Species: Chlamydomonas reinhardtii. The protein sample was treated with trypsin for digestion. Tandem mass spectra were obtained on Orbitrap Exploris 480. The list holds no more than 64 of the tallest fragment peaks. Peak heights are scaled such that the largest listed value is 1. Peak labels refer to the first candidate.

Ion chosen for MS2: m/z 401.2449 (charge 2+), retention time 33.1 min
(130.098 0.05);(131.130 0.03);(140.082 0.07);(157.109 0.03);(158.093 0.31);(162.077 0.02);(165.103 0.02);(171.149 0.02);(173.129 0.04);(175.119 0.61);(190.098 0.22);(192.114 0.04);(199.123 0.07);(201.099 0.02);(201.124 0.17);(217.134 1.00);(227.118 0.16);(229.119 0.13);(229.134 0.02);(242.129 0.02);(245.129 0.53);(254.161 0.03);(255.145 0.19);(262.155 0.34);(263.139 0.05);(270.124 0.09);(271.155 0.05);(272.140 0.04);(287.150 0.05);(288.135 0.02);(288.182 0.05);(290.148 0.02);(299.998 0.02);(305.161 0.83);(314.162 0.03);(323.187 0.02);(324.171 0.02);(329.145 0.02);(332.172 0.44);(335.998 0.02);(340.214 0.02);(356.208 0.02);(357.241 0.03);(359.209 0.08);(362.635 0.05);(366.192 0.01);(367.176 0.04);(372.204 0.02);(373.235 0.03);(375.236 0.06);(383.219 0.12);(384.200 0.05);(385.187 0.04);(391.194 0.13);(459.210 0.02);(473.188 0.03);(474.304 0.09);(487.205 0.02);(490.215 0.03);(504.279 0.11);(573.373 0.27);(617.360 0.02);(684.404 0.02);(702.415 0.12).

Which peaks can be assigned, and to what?
y1 175.119; y3 375.236; y4 474.304; y5 573.373; y6 702.415; b2 229.119; y1-H2O 157.109; y1-NH3 158.093; y6-H2O 684.404; a2 201.124

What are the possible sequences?
VEVVTVR, almost certain, 98%

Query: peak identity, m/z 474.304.
For m/z 474.304, the assignment is y4: the last 4 residues (VTVR), charge 1+.